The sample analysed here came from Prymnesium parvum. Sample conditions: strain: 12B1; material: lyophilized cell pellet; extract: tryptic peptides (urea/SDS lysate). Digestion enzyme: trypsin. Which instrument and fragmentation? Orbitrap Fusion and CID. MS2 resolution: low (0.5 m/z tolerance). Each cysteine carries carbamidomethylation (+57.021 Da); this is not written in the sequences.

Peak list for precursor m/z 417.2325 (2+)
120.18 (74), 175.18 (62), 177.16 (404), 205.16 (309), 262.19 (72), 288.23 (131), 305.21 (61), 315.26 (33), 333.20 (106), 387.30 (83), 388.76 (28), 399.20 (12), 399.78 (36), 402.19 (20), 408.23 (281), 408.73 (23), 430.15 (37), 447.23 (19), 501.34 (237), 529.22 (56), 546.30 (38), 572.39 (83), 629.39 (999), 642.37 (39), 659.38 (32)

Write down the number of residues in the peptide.
A total of 8 residues.

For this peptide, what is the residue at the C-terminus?
R = arginine.

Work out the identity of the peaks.
m/z 175.18: y1
m/z 288.23: y2
m/z 387.30: y3
m/z 501.34: y4
m/z 572.39: y5
m/z 629.39: y6
m/z 388.76: y7^2
m/z 205.16: b2
m/z 262.19: b3
m/z 333.20: b4
m/z 447.23: b5
m/z 546.30: b6
m/z 659.38: b7
m/z 430.15: b5-17
m/z 529.22: b6-17
m/z 642.37: b7-17
m/z 177.16: a2
m/z 305.21: a4
m/z 408.23: precursor-18^2
m/z 120.18: imm(F)

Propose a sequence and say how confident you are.
1. GFGANVLR, probability 99%

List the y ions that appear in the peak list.
y1, y2, y3, y4, y5, y6 and y7.

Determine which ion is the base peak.
m/z 629.39 = y6; the last 6 residues (GANVLR), charge 1+.